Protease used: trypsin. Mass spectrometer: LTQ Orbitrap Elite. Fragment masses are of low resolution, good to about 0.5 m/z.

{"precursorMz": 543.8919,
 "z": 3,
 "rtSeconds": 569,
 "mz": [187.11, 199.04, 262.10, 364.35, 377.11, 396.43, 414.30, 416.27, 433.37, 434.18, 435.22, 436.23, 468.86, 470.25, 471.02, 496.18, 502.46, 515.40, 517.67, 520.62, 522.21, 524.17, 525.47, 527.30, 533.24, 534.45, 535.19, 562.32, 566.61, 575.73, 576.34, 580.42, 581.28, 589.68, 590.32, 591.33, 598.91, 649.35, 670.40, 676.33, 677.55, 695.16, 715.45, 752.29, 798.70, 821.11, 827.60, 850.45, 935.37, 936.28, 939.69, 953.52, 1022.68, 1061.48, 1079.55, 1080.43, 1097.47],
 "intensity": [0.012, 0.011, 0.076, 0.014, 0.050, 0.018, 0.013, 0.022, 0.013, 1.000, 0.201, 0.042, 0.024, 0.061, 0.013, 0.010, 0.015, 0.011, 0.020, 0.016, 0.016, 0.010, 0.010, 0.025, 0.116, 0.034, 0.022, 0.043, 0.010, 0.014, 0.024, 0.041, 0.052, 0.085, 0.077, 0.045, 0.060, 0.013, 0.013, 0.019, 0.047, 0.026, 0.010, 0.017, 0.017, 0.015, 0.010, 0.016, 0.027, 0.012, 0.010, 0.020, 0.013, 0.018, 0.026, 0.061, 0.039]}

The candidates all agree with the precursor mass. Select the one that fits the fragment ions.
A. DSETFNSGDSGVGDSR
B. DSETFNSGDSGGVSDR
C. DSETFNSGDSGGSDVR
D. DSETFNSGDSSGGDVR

Best fit: A
Matched b and y ions per candidate: 16 for A, 14 for B, 13 for C and 11 for D.

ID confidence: confident
Fragment annotation: y2 = 262.10; y3 = 377.11; y4 = 434.18; y4 isotope = 435.22; y5 = 533.24; b5-H2O = 562.32; b5 = 580.42; b12-H2O++ = 589.68; b12++ = 598.91; b9-H2O = 935.37; b9 = 953.52; b11-NH3 = 1080.43; b11 = 1097.47